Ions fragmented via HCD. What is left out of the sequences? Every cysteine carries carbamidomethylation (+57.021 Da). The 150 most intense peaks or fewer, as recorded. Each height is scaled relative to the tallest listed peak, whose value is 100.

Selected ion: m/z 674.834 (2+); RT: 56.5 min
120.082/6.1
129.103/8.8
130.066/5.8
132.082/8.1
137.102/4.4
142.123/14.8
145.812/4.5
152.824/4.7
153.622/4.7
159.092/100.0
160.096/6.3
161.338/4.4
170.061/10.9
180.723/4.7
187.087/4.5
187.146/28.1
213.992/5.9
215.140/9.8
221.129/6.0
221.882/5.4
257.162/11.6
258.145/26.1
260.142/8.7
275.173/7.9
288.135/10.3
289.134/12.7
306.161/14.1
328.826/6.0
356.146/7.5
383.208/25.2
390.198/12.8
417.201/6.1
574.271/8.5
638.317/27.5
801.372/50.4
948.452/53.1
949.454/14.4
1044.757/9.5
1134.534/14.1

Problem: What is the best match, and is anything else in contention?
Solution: LTWFYTFDQK
Match probability: 99%
Also possible: none found

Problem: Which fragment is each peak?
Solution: imm(F) at 120.082, y1-H2O at 129.103, imm(W) at 159.092, imm(W) M+1 at 160.096, a2 at 187.146, b2 at 215.140, y2-H2O at 257.162, y2-NH3 at 258.145, int TW-CO at 260.142, y2 at 275.173, int TW at 288.135, b3-H2O at 383.208, y3 at 390.198, y5 at 638.317, y7 at 948.452, y7 M+1 at 949.454, y8 at 1134.534

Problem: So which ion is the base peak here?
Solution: m/z: 159.092 | Ion: imm(W) | Description: the immonium ion of tryptophan

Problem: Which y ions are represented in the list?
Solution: y2, y3, y5, y7 and y8.

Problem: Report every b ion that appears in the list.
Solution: b2.